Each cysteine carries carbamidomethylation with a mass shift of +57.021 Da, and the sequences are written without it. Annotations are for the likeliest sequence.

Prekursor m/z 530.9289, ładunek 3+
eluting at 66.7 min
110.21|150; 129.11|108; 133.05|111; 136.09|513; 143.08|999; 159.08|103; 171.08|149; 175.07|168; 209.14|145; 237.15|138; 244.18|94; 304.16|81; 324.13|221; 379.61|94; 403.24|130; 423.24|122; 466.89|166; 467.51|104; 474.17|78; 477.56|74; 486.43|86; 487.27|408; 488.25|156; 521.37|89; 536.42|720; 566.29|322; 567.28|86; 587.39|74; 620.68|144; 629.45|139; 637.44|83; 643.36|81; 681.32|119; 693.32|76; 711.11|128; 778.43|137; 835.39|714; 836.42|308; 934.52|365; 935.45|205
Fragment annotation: 175.07 y_1; 304.16 y_2; 403.24 y_3; 566.29 y_4; 681.32 y_5; 778.43 y_6; 835.39 y_7; 934.52 y_8; 536.42 y_9++; 629.45 y_10++; 711.11 y_11++; 474.17 y_11+++; 171.08 b_2; 143.08 a_2; 110.21 immonium H; 136.09 immonium Y; 159.08 immonium W; 567.28 y_4 13C; 836.42 y_7 13C; 935.45 y_8 13C
Proposed sequence: GLYWHVGPDYVER
Match confidence: confident
Competing matches: none
Mods: none
Precursor error: +1.4 ppm
Matched intensity: 69%
Order not fixed by the main ion series: G1-L2

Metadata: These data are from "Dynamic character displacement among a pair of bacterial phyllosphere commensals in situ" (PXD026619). The study's record names Rhizobium sp. Leaf68 and Sphingomonas sp. Leaf257. The proteins had been digested by trypsin. Note that the data were acquired on Orbitrap Fusion with HCD fragmentation. MS2 resolution: low (0.5 m/z tolerance).